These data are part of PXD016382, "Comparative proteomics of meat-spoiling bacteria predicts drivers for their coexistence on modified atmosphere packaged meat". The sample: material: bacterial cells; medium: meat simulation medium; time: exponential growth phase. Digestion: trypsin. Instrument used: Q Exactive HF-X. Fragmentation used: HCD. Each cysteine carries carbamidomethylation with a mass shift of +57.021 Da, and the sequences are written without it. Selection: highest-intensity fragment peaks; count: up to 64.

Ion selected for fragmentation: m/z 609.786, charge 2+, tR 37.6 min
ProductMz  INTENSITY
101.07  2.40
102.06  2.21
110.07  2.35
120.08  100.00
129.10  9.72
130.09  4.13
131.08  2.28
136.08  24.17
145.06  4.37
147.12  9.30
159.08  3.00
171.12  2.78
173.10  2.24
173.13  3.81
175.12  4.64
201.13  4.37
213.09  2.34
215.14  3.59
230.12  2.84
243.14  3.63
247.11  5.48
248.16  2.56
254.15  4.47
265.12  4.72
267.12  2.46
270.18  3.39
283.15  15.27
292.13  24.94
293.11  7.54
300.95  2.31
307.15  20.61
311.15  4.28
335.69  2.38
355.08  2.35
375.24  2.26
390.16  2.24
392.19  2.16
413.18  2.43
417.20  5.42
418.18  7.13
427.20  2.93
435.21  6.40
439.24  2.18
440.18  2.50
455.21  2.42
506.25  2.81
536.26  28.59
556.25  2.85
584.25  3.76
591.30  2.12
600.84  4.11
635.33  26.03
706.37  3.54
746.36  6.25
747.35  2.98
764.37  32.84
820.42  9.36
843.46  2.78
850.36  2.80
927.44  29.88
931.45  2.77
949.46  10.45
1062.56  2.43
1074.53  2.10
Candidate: SGFYEVTQCK (firm)
Mods: only the fixed ones | Calculated mass: 1217.5387 Da | Share of listed intensity explained: 75% | Cleavages seen: 8 of 9 | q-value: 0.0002 | Source protein: DUF2479 domain-containing protein (CNY62_01450, A0A1D2KT36) | Location: 375-384 | Protein's organism: Brochothrix thermosphacta
Ions assigned:
* 101.07 = imm(Q)
* 102.06 = imm(E)
* 120.08 = imm(F)
* 129.10 = y1-H2O
* 130.09 = y1-NH3
* 136.08 = imm(Y)
* 145.06 = b2
* 147.12 = y1
* 173.13 = int(VT-CO)
* 201.13 = int(VT)
* 230.12 = int(TQ)
* 283.15 = int(FY-CO)
* 292.13 = b3
* 307.15 = y2
* 311.15 = int(FY)
* 417.20 = y3-H2O
* 418.18 = y3-NH3
* 435.21 = y3
* 536.26 = y4
* 556.25 = a5
* 584.25 = b5
* 635.33 = y5
* 746.36 = y6-H2O
* 747.35 = y6-NH3
* 764.37 = y6
* 927.44 = y7